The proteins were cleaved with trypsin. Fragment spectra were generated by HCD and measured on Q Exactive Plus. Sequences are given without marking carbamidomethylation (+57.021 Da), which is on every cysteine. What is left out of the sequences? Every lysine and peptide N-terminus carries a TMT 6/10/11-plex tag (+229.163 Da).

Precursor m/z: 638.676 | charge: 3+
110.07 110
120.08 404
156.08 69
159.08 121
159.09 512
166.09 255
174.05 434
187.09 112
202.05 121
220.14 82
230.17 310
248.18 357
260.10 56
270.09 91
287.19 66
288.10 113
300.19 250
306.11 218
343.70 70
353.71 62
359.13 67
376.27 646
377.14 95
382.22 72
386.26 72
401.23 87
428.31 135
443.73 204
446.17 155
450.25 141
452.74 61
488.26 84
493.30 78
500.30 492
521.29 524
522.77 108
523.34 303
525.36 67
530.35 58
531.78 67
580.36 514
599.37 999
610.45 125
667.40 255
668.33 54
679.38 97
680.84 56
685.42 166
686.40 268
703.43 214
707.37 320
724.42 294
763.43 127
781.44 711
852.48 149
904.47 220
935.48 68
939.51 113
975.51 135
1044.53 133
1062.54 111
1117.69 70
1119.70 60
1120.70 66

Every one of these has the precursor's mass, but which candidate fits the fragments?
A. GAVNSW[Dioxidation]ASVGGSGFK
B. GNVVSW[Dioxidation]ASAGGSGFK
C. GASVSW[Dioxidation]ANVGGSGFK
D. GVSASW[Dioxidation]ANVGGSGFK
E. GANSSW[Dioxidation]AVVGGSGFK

B, peptide GNVVSW[Dioxidation]ASAGGSGFK. Matched b and y fragment ions: 7 for A, 16 for B, 7 for C, 8 for D and 7 for E.

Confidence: very likely, 90%
Ions assigned:
599.37,b4
781.44,y6
376.27,y1
580.36,y3
159.09,Imm-W
500.30,b3
120.08,Imm-F
230.17,intact tag
523.34,y2
724.42,y5
686.40,b5
667.40,y4
904.47,b6
306.11,internal-SW[Dioxidation]
852.48,y7
975.51,b7
1044.53,b8-H2O
763.43,y6-H2O
159.08,internal-AS
288.10,internal-SW[Dioxidation]-H2O
939.51,y8
1062.54,b8
377.14,internal-SW[Dioxidation]A
401.23,b2
382.22,y6-H2O++
359.13,internal-SW[Dioxidation]A-H2O
287.19,b1
353.71,y5-H2O++